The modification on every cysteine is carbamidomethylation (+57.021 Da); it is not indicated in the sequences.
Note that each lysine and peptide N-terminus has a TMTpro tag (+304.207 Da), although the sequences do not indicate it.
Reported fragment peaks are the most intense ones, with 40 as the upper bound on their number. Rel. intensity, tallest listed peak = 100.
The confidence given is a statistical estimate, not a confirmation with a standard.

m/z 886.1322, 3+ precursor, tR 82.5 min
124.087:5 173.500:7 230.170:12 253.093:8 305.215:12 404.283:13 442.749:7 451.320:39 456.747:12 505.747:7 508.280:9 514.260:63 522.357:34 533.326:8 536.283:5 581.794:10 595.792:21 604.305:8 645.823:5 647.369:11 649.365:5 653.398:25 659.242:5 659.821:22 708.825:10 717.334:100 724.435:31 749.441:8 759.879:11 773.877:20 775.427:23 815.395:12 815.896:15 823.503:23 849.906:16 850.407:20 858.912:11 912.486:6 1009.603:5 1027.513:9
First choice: VENQHDYQDITSVVAMAK (confidence 0.99)
Mods: only the fixed ones
Formula: C103[13C]14H188N26[15N]4O37S
Calculated monoisotopic mass: 2655.3823 Da
Intensity explained: 80%
Cleavages seen: 16 of 17
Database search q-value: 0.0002
Protein match: Synapsin-3 (Syn3, O70441)
Marked peaks:
451.320	y1
522.357	y2
653.398	y3
724.435	y4
823.503	y5
1009.603	y7
404.283	b1
533.326	b2
647.369	b3
775.427	b4
912.486	b5
456.747	b5^2
1027.513	b6
514.260	b6^2
595.792	b7^2
659.821	b8^2
717.334	b9^2
773.877	b10^2
505.747	b6-17^2
708.825	b9-17^2
815.395	b11-18^2
858.912	b12-18^2
253.093	internal-HD
305.215	tag ion
815.896	b11-18^2 M+1

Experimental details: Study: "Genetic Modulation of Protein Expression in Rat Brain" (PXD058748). The sample was sourced from Rattus norvegicus. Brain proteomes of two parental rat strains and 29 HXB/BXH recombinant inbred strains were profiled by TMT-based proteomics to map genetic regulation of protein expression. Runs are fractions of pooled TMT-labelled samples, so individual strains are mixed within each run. Peptides were produced with trypsin as the protease. Recorded with HCD fragmentation (instrument: Orbitrap Fusion).